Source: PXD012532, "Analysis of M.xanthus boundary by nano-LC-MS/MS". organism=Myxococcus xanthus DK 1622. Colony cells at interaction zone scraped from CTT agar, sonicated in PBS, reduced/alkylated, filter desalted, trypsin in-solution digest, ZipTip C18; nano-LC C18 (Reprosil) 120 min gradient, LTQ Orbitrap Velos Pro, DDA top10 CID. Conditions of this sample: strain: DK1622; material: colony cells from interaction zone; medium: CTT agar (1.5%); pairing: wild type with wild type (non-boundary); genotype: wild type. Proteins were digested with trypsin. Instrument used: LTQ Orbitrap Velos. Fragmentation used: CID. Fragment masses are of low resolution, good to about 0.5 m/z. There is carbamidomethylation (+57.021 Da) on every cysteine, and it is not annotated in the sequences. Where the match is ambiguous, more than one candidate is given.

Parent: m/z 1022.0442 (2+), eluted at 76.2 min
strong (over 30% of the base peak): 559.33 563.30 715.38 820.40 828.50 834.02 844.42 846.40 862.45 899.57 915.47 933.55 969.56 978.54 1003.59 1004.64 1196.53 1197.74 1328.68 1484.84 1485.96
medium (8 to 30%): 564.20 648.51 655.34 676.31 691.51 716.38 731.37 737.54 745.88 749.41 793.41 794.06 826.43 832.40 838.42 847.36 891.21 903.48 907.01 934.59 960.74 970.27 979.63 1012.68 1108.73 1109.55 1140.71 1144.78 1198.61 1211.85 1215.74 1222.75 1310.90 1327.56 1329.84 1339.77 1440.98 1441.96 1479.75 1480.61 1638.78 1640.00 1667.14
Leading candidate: YVNPETGAAQLALRPATLAS
P(correct): 0.99
Formula: C90H147N25O29; Precursor mass error: -2.8 ppm; Backbone bonds with an ion: 12 of 19; Termini: one end was not made by the enzyme
Peaks accounted for:
559.33 y6
715.38 y7 +R
828.50 y8 +L
899.57 y9 +A
1012.68 y10 +L
1140.71 y11 +Q
1211.85 y12 +A
1339.77 y14 +GA
1440.98 y15 +T
834.02 y17^2 +PE
891.21 y18^2 +N
832.40 b8
903.48 b9 +A
1215.74 b12 +QLA
1328.68 b13 +L
1484.84 b14 +R
969.56 b19^2
676.31 a6
716.38 y7 iso1
1329.84 b13 iso1
1441.96 y15 iso1
1485.96 b14 iso1